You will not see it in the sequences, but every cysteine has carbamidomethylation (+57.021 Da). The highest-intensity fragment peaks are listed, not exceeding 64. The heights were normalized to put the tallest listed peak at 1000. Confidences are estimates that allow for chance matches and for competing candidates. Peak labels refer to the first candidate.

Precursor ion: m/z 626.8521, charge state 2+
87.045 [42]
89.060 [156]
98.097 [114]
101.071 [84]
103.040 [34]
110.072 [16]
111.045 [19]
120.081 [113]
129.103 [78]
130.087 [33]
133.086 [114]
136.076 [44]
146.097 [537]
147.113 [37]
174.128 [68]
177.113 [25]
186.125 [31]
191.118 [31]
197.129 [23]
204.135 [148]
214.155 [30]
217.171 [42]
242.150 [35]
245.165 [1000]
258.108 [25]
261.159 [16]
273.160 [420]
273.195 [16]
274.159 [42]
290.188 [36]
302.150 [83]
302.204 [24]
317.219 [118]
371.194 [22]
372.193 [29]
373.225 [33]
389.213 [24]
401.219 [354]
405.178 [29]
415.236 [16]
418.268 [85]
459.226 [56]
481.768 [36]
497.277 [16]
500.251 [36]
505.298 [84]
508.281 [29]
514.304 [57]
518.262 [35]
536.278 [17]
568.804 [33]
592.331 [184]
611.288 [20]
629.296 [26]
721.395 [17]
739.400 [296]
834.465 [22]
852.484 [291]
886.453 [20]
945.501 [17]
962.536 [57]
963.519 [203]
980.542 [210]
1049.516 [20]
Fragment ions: {"y1": 147.113, "y2": 204.135, "y3": 317.219, "y4": 418.268, "y5": 505.298, "y6": 592.331, "y7": 739.400, "y8": 852.484, "y9": 980.542, "b2": 273.160, "b3": 401.219, "b4": 514.304, "y1-H2O": 129.103, "y1-NH3": 130.087, "y2-H2O": 186.125, "y7-H2O": 721.395, "y9-H2O": 962.536, "y9-NH3": 963.519, "y9-H2O(2+)": 481.768, "b4-NH3": 497.277, "a1": 98.097, "a2": 245.165, "a3": 373.225, "int QL-CO": 214.155, "int QL": 242.150, "int LF": 261.159, "immonium Q": 101.071, "immonium F": 120.081}
Assignment: [+26.0157]-VFQLFSSTLGK - likely, 75%
Neutral mass: 1251.690 Da

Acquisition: The sample was obtained from Ursus arctos arctos. Sample details: material: blood plasma (EDTA); extract: 50K MWCO filter permeate. Enzyme used for proteolysis: trypsin. Spectra from Q Exactive HF, fragmentation method HCD.